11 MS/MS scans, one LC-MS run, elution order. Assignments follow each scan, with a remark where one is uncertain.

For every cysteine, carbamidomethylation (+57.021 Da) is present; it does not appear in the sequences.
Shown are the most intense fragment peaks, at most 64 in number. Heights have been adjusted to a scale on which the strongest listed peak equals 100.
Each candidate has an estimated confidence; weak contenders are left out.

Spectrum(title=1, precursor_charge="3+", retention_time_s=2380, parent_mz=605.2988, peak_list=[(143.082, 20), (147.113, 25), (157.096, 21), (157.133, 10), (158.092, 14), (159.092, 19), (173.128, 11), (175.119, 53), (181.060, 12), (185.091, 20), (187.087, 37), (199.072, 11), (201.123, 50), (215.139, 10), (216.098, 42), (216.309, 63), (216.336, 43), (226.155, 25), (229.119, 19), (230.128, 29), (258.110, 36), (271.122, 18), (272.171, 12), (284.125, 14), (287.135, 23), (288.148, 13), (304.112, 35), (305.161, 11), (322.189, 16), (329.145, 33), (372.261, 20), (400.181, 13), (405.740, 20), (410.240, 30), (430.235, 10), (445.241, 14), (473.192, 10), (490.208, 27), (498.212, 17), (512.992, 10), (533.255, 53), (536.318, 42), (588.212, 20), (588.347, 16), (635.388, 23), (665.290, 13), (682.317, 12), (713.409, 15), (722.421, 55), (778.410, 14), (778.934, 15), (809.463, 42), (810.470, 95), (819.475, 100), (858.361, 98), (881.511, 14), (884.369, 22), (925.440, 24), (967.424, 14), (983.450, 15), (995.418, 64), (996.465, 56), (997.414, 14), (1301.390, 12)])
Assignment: (+42.01)-ASEGREGEHPSVTLFR 0.90
Annotation: 175.12 y1; 322.19 y2; 536.32 y4; 635.39 y5; 722.42 y6; 819.48 y7; 410.24 y7++; 858.36 b8; 995.42 b9; 498.21 b9++; 158.09 y1-NH3; 305.16 y2-NH3; 967.42 a9
Another precursor seems to contribute: ADAAAPPPPFVR, charge 2, m/z 604.82; its peaks: 258.11 b3; 329.15 b4; 400.18 b5; 809.46 y7

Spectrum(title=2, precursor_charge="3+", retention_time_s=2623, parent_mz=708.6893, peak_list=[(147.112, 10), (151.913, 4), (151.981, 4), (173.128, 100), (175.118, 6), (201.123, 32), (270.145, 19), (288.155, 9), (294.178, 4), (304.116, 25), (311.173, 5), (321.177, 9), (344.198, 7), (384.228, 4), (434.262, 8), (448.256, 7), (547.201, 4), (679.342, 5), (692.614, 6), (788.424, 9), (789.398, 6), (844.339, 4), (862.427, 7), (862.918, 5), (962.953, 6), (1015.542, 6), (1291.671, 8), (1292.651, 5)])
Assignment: SLSLSEESPSKETSLDISSK 0.90
Annotation: 147.11 y1; 321.18 y3; 434.26 y4; 1291.67 y12; 862.43 y16++; 201.12 b2; 288.16 b3; 270.15 b3-H2O; 173.13 a2

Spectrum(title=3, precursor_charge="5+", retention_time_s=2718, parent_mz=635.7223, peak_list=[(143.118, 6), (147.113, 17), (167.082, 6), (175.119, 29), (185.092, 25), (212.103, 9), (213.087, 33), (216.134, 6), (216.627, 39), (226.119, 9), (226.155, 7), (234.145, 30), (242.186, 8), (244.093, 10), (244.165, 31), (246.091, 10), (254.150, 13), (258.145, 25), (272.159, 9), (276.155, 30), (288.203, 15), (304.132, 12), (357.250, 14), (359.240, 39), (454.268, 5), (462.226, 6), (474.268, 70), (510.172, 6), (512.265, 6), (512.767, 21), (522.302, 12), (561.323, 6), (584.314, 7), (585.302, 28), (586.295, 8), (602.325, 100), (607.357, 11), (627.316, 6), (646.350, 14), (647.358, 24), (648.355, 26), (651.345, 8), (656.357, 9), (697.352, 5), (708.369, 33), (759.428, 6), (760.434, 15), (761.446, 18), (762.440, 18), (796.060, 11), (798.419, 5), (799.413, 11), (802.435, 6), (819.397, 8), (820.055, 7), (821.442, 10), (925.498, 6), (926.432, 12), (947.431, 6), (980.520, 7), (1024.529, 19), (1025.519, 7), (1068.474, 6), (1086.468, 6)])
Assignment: ASLVHVGSRPHTEFPFGQHSSGSAVQDAIR 0.60 / other 0.40
Annotation: 175.12 y1; 288.20 y2; 359.24 y3; 474.27 y4; 602.33 y5; 272.16 b3; 607.36 b6; 584.31 y5-H2O; 585.30 y5-NH3; 254.15 b3-H2O; 799.41 b15-H2O++; 244.17 a3; 258.15 SAV internal

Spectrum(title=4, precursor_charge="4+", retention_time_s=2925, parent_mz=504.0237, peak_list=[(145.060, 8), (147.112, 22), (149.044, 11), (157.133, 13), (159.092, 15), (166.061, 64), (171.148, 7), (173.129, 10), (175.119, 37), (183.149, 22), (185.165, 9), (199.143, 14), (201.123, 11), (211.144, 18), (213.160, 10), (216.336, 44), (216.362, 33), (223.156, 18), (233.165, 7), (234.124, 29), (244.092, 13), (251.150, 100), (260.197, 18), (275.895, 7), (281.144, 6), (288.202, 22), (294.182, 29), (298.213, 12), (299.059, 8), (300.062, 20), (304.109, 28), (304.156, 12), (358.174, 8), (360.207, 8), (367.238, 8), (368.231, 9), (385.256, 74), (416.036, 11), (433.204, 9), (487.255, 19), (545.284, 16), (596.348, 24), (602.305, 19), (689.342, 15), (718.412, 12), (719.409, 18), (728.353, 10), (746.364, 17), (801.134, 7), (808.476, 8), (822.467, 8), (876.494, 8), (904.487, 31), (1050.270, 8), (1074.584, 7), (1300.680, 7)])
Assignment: IHPVDRLPPELGSGCPLR 0.99
Annotation: 175.12 y1; 288.20 y2; 385.26 y3; 545.28 y4; 602.31 y5; 689.34 y6; 746.36 y7; 251.15 b2; 368.23 y3-NH3; 728.35 y7-H2O; 223.16 a2

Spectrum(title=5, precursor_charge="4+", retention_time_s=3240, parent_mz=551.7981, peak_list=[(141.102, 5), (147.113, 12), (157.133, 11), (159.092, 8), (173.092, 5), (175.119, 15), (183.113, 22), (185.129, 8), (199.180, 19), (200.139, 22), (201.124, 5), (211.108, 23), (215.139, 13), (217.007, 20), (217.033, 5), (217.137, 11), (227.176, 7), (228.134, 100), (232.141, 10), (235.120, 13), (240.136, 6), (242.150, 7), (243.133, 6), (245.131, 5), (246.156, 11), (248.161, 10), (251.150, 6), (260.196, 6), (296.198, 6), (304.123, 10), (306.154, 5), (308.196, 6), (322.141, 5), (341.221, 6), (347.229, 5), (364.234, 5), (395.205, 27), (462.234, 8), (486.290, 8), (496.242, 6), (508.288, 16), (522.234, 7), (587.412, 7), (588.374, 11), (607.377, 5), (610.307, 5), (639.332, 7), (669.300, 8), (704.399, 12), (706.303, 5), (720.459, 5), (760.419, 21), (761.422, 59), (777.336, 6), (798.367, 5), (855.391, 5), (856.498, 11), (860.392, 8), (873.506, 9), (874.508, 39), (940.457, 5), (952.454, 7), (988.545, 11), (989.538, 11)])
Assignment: LIHLNKIDPHAPSEMLYGR 0.99
Annotation: 175.12 y1; 232.14 y2; 395.21 y3; 508.29 y4; 639.33 y5; 855.39 y7; 952.45 y8; 227.18 b2; 364.23 b3; 199.18 a2
Another precursor seems to contribute: LNIGDLQVTK, charge 2, m/z 550.82; its peaks: 147.11 y1; 228.13 b2; 248.16 y2; 341.22 b3; 347.23 y3; 588.37 y5; 760.42 y7; 873.51 y8

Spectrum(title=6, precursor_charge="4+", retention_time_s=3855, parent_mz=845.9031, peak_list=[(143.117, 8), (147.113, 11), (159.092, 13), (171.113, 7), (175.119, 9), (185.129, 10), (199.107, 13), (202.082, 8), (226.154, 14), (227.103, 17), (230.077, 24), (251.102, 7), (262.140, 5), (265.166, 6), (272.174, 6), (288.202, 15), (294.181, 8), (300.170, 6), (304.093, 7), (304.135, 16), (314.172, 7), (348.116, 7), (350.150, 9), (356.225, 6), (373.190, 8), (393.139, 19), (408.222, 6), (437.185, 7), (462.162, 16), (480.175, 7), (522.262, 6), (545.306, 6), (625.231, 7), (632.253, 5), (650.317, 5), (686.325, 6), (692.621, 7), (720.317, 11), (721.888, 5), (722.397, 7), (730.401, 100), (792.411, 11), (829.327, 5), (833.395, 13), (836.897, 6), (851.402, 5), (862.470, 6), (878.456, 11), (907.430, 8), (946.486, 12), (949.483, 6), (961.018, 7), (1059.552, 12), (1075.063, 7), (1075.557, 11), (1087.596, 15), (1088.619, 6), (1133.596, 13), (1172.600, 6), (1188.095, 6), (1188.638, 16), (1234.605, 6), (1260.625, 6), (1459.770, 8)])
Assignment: LAEAHQQECCQKFEQLSESAKDELINFK 0.90
Annotation: 147.11 y1; 294.18 y2; 408.22 y3; 878.46 y7; 949.48 y16++; 185.13 b2; 314.17 b3; 522.26 b5; 650.32 b6; 907.43 b8

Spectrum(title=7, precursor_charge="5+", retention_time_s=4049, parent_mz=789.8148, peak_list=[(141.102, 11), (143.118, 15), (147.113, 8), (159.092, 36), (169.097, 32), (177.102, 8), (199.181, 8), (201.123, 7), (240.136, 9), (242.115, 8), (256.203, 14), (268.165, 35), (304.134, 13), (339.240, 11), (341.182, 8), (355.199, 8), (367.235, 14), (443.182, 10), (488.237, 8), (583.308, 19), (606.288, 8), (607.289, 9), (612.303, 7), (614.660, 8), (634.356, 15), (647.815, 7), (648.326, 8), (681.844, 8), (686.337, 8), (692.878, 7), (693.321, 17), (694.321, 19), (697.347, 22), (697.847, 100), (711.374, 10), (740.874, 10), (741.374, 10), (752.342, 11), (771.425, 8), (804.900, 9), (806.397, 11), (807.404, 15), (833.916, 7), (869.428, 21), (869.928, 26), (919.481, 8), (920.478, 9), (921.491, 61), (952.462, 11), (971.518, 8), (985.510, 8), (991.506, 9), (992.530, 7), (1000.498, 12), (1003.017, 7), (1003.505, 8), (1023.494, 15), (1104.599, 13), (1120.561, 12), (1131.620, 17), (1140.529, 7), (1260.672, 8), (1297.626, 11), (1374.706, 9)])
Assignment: KINNAHTIGCNAVSWAPAVVPGSLIDQPSGQKPNYIK 0.90
Annotation: 147.11 y1; 634.36 y5; 1131.62 y10; 1374.71 y12; 921.49 y17++; 614.66 y17+++; 1104.60 y21++; 612.30 b11++; 647.82 b12++; 697.35 b13++; 740.87 b14++; 833.92 b15++; 869.43 b16++; 1003.02 b19++; 1120.56 b22-H2O++; 240.14 APA internal; 242.12 PGS internal; 268.17 PAV internal; 341.18 VPGS internal; 355.20 PGSL internal; 367.24 PAVV internal; 583.31 PGSLID internal; 159.09 imm. W; 741.37 b14++ 13C; 869.93 b16++ 13C

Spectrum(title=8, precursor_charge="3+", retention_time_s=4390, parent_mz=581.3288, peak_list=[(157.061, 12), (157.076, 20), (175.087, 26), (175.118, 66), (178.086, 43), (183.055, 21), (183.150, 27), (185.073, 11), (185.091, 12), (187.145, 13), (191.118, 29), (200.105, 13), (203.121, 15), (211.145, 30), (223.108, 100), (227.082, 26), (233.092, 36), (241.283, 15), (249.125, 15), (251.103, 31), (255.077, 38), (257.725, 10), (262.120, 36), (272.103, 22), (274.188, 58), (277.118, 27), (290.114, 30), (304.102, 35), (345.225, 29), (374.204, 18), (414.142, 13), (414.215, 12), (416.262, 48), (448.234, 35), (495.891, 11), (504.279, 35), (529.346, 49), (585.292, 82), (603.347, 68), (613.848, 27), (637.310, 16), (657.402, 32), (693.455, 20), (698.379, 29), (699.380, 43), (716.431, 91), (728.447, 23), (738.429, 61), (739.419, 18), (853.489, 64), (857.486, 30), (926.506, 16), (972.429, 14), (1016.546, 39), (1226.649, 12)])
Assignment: SNRLPGIFEAQIAGLR 0.99
Annotation: 175.12 y1; 345.23 y3; 416.26 y4; 529.35 y5; 657.40 y6; 728.45 y7; 857.49 y8; 738.43 b7; 699.38 b13++

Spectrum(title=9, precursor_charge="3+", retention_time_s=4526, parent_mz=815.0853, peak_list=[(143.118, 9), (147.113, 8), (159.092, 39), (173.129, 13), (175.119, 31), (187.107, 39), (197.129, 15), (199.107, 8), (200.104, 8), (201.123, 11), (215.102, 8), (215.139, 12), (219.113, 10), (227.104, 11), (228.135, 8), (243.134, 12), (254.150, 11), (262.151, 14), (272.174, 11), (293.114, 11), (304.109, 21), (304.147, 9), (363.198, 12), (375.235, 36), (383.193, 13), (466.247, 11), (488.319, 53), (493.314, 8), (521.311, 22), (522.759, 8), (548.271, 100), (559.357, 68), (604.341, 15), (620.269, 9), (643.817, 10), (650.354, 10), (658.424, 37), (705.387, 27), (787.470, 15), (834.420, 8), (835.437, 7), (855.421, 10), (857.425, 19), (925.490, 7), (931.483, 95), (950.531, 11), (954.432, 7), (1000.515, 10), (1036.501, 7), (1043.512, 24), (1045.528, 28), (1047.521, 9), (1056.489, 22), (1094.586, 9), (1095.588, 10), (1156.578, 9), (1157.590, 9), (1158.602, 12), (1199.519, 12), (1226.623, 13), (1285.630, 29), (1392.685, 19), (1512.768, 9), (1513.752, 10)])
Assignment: IWRDTANWLEINPETGAISTR 0.99
Annotation: 175.12 y1; 363.20 y3; 604.34 y6; 705.39 y7; 834.42 y8; 931.48 y9; 466.25 y9++; 1045.53 y10; 1158.60 y11; 857.43 b7; 1043.51 b8; 1156.58 b9; 1285.63 b10; 1512.77 b12; 272.17 a2; 159.09 imm. W; 1157.59 b9 13C
Another precursor seems to contribute: DVPGDRTSIDLTHEENQYSIGNLKPDTEYEVALISR, charge 5, m/z 815.80; its peaks: 215.10 b2; 262.15 y2; 375.24 y3; 488.32 y4; 559.36 y5; 658.42 y6; 787.47 y7; 950.53 y8; 1056.49 b10

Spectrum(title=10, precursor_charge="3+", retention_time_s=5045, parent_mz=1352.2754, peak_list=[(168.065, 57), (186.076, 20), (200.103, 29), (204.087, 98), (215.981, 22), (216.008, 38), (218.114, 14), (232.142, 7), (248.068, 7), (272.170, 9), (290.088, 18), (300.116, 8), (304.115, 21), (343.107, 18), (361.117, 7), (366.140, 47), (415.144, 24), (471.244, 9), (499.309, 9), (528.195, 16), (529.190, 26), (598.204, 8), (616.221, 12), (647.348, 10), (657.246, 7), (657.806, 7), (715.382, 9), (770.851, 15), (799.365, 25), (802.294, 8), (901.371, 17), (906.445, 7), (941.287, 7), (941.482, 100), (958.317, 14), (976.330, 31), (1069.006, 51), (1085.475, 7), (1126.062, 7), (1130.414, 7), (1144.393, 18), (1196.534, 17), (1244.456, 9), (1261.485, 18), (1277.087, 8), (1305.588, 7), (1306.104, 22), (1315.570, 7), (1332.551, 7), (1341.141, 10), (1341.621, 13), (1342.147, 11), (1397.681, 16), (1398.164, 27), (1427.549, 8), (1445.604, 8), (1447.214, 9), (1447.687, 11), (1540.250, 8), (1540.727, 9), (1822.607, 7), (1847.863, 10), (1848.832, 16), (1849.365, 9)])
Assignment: (+42.01)-ASCPDSDNSWVLAGSESLPVETLGPESGNDPESERAPR 0.90
Annotation: 272.17 y2; 499.31 y4; 715.38 y6; 941.48 y8; 471.24 y8++; 657.81 y12++; 770.85 y14++; 799.37 y15++; 906.45 y17++; 1069.01 y20++; 1341.14 y26++; 1397.68 y27++; 1447.21 y28++; 1540.25 y29++; 1847.86 y35++; 361.12 b3; 976.33 b9; 1261.49 b11; 1445.60 b13; 343.11 b3-H2O; 958.32 b9-H2O; 1144.39 b10-H2O; 1244.46 b11-NH3; 304.12 SES internal; 415.14 PDSD internal; 529.19 PDSDN internal; 616.22 PDSDNS internal

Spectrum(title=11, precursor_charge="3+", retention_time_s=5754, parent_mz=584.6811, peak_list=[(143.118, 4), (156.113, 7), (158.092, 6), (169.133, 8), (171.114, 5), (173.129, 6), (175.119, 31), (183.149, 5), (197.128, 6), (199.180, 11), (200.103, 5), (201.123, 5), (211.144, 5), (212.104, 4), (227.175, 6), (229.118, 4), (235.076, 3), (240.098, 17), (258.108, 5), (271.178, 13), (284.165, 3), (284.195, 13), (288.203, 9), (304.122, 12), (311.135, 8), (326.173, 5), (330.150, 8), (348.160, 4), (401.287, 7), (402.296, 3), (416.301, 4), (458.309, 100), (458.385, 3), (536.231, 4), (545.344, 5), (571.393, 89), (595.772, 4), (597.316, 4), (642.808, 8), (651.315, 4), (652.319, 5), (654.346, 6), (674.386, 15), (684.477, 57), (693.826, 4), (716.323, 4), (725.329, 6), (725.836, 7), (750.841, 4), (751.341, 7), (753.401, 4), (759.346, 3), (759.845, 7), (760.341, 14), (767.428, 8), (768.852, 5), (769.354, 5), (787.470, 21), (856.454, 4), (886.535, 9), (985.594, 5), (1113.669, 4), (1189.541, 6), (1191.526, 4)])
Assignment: LPVESIQVVLEELRK 0.90
Annotation: 416.30 y3; 545.34 y4; 674.39 y5; 787.47 y6; 886.54 y7; 985.59 y8; 1113.67 y9; 211.14 b2; 767.43 b7; 183.15 a2
Another precursor seems to contribute: EQAQQTHHEVLM(+15.99)SLILGLLR, charge 4, m/z 583.82; its peaks: 175.12 y1; 258.11 b2; 288.20 y2; 401.29 y3; 458.31 y4; 571.39 y5; 684.48 y6

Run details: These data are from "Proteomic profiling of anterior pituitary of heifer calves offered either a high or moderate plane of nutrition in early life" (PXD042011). The sample is from Bos taurus. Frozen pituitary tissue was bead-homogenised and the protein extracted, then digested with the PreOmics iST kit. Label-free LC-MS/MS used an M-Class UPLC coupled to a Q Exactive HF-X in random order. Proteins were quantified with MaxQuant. Sample conditions: material: anterior pituitary; time: 21 weeks of age. The proteins were cleaved with trypsin. The data were collected using HCD fragmentation.